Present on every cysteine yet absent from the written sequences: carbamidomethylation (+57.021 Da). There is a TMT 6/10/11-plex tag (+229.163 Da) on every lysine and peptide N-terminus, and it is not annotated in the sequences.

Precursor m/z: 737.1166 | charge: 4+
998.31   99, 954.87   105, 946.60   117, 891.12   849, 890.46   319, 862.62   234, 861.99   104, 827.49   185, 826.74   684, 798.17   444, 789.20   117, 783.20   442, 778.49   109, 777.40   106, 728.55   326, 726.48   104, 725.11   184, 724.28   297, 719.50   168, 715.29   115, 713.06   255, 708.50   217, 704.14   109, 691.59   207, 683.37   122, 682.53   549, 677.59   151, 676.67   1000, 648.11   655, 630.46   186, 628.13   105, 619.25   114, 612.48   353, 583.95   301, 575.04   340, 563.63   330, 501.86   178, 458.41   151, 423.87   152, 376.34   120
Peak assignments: [(376.34, "y1"), (458.41, "y6^2"), (563.63, "b10-H3PO4^2 or y8^2"), (583.95, "b9^2"), (612.48, "b10^2"), (628.13, "y9^2"), (648.11, "b11^2"), (676.67, "y10^2"), (682.53, "b12-H2O^2"), (691.59, "b12^2 or y4"), (713.06, "precursor-H3PO4^4"), (777.40, "b5"), (778.49, "y5"), (783.20, "y12^2"), (798.17, "b14^2"), (826.74, "y13^2"), (861.99, "y14^2 or b16-H3PO4^2"), (890.46, "y15^2"), (954.87, "y16^2"), (998.31, "y17^2")]
Interpretation: THS[+79.9663]AASSSQGASVNPEPLHSSLDK
Certainty: 35%
Not ruled out: THSAASS[+79.9663]SQGASVNPEPLHSSLDK (20%); THSAAS[+79.9663]SSQGASVNPEPLHSSLDK (20%); THSAASSS[+79.9663]QGASVNPEPLHSSLDK (15%)
Localization is not certain.
Source protein: Hamartin (TSC1, Q92574)
Protein positions: 519-542
Species: Homo sapiens

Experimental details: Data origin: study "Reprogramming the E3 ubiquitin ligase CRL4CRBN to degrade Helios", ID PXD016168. Sample origin: Homo sapiens. Recorded for this sample: run type: fraction series; strain: Jurkat; material: cells; health: T-cell acute lymphoblastic leukemia cell line; time: 4 hours; tmt channels: vehicle (DMSO) x3, ALV1 1 µM, ALV2 1 µM; fraction: 24. Cleavage enzyme: trypsin. Mass spectrometer: Orbitrap Fusion Lumos. Fragmentation method: CID. Fragment tolerance: 0.5 m/z.